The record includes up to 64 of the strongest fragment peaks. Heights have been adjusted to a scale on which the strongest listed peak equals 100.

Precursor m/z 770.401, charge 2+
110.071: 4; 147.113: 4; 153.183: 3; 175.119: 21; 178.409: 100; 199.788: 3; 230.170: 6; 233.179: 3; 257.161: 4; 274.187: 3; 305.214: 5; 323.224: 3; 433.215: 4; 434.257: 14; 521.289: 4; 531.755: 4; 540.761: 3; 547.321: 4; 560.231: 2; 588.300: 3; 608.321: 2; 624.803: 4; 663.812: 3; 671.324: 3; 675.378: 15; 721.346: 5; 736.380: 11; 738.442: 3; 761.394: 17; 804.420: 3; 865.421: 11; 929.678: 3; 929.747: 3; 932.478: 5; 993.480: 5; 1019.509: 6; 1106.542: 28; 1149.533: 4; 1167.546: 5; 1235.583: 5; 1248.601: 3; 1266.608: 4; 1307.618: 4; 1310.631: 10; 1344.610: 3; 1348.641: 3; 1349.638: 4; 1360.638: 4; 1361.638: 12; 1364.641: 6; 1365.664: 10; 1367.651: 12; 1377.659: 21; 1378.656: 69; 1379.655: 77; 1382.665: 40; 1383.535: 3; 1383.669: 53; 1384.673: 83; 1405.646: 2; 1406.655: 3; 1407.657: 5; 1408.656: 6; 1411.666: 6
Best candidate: [TMTpro]-ESSQEQSSVVR
Confidence in the match: near certain
Other contenders: nothing close
Modifications: a TMTpro tag on the N-terminus; Formula: C56[13C]7H107N17[15N]2O25; Share of listed intensity explained: 22%; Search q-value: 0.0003; Protein match: Kallikrein-6 (KLK6, Q92876); Order not shown by the fragments: none
Ions assigned: 175.119 (y1+), 257.161 (y2-NH3+), 274.187 (y2+), 305.214 (whole tag), 434.257 (b1+), 521.289 (b2+), 547.321 (y5+), 608.321 (b3+), 675.378 (y6+), 736.380 (b4+), 761.394 (prec-H2O++), 804.420 (y7+), 865.421 (b5+), 932.478 (y8+), 993.480 (b6+), 1019.509 (y9+), 1106.542 (y10+), 1149.533 (b8-H2O+), 1167.546 (b8+), 1248.601 (b9-H2O+), 1266.608 (b9+)

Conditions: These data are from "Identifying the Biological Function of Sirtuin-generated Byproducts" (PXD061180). The sample was obtained from Homo sapiens. Sample conditions: strain: HCT116; material: cell lysate; extract: soluble fraction after 48-58 °C heat gradient; multiplexed treatments: water control, O-acetyl-ADP-ribose, ADP-ribose, nicotinamide, NAD, AMP (1 mM each). For digestion, trypsin was used. Instrument = Orbitrap Fusion Lumos; fragmentation = HCD.